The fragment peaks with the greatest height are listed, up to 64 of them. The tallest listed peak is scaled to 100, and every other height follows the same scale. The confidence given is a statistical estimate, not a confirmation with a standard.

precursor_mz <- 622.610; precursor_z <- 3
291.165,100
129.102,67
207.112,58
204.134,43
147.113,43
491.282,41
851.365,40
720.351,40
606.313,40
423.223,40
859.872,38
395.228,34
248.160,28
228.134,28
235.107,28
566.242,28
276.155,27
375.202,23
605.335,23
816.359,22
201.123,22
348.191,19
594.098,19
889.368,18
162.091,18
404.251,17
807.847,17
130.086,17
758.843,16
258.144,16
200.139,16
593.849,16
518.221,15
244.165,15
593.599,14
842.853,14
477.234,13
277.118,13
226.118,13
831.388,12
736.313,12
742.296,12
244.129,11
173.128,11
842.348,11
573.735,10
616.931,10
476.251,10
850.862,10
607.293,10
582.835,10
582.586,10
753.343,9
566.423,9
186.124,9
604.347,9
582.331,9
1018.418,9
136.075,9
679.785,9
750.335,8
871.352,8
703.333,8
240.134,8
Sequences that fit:
  FSDKEEH[Oxidation]EQNDSISGK - 90%
Formula: C76H116N22O33; Share of listed intensity explained: 57%; Backbone bonds with an ion: 13 of 15; Protein's organism: Homo sapiens; Precursor neutral mass: 1864.808 Da; Stretches of unproven order: K4-E6
Matched peaks:
  129.10 y1-H2O+
  130.09 y1-NH3+
  147.11 y1+
  173.13 internal SI-CO
  186.12 y2-H2O+
  201.12 internal SI
  204.13 y2+
  207.11 a2+
  235.11 b2+
  240.13 internal KE-H2O
  244.13 internal DK
  258.14 internal KE
  291.17 y3+
  404.25 y4+
  491.28 y5+
  573.74 b9++
  606.31 y6+
  616.93 parent-NH3+++
  720.35 y7+
  736.31 b6+
  750.34 y13-NH3++
  758.84 y13++
  807.85 y14-NH3++
  816.36 y14++
  831.39 y8-NH3+
  850.86 y15-H2O++
  859.87 y15++
  871.35 b7-H2O+
  889.37 b7+
  1018.42 b8+

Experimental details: Organism: Homo sapiens. Sample conditions: strain: HEK293T; material: cells (anti-FLAG immunoprecipitate); time: 48 h after transfection. Digested with trypsin. Fragmentation: HCD; instrument: Q Exactive.